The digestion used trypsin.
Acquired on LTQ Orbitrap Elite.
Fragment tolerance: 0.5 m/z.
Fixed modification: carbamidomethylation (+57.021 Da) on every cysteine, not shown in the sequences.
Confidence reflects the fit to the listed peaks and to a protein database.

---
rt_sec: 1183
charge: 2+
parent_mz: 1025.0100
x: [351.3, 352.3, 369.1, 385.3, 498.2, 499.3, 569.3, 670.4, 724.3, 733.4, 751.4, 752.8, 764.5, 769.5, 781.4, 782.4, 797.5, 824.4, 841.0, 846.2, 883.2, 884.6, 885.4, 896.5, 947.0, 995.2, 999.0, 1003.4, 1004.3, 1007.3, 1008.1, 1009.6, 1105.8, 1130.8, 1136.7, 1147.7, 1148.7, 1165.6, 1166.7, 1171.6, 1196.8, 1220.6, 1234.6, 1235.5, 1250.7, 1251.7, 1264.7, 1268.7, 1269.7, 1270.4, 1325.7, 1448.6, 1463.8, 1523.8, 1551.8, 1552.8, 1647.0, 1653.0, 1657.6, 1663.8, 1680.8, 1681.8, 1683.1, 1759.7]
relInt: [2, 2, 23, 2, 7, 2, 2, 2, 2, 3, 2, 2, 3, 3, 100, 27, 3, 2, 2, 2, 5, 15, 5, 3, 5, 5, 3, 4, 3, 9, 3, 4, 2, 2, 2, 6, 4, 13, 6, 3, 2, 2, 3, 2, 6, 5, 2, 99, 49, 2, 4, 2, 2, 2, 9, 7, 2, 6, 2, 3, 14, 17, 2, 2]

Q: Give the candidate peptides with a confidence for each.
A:
1. FHGQVTVDRIDGPEEPPR 99%

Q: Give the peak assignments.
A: y3-18 = 351.3; y3 = 369.1; y4 = 498.2; y4 13C = 499.3; b6 = 670.4; y7-17 = 764.5; b7 = 769.5; y7 = 781.4; y7 13C = 782.4; y16^2 = 883.2; b8 = 884.6; b8 13C = 885.4; y8 = 896.5; y9 = 1009.6; y10-18 = 1147.7; y10 = 1165.6; y10 13C = 1166.7; b11-18 = 1250.7; b11 = 1268.7; b11 13C = 1269.7; b12 = 1325.7; b14 = 1551.8; b14 13C = 1552.8; b15-17 = 1663.8; b15 = 1680.8; b15 13C = 1681.8

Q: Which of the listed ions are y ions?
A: y3, y4, y7, y8, y9, y10 and y16.

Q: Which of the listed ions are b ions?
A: b6, b7, b8, b11, b12, b14 and b15.